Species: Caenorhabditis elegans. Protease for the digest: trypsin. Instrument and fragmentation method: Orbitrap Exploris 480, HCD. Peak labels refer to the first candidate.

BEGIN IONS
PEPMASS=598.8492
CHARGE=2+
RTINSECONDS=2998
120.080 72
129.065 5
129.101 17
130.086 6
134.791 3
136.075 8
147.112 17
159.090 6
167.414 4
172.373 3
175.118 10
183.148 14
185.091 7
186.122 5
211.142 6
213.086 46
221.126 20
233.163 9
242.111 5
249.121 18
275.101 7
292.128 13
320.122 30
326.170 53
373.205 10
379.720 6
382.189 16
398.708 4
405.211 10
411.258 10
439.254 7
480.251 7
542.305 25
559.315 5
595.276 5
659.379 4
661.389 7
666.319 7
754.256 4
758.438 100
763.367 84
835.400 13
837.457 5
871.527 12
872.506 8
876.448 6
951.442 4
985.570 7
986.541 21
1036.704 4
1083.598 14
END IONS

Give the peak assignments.
147.11 (y1 +K), 661.39 (y6), 758.44 (y7 +P), 379.72 (y7²⁺), 871.53 (y8 +L), 986.54 (y9 +D), 1083.60 (y10 +P), 542.31 (y10²⁺), 211.14 (b2 +LP), 326.17 (b3 +D), 439.25 (b4 +L), 129.10 (y1-H2O), 130.09 (y1-NH3), 183.15 (a2), 411.26 (a4)

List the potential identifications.
LPDLPSLSNLK (confidence 99%)

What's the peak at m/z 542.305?
The signal at m/z 542.305 is annotated y10²⁺: the last 10 residues (PDLPSLSNLK), charge 2+.